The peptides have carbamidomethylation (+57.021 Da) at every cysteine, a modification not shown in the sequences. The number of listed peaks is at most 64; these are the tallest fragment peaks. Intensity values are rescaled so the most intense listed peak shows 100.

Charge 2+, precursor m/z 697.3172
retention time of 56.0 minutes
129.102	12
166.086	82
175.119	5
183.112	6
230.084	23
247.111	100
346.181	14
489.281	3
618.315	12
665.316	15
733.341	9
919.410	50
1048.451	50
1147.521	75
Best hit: VM[Oxidation]VEGEDESQVR
Confidence: 99%
Chemical formula: C55H92N16O24S; Calculated monoisotopic mass: 1392.6191 Da; Precursor mass error: +0.5 ppm; Explained intensity: 74%; Backbone bonds with an ion: 7 of 11; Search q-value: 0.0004; Protein match: Phosphoglucosamine mutase (glmM, Q88DV3); Order not shown by the fragments: V1-M2, G5-E6, S9-V11
Assigned peaks: y1 175.119 | y4 489.281 | y5 618.315 | y6 733.341 | y8 919.410 | y9 1048.451 | y10 1147.521 | b2 247.111 | b3 346.181 | b2-CH4SO 183.112 | precursor-CH4SO++ 665.316

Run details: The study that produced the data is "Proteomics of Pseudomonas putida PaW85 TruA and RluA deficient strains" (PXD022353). Sample source (organism): Pseudomonas putida KT2440. The sample: strain: PaW85 (KT2440 isogenic); material: whole cells; genotype: truA deletion; medium: M9 glucose + casamino acids; time: mid-log phase. Proteins were cut into peptides with trypsin. Data were collected on LTQ Orbitrap XL.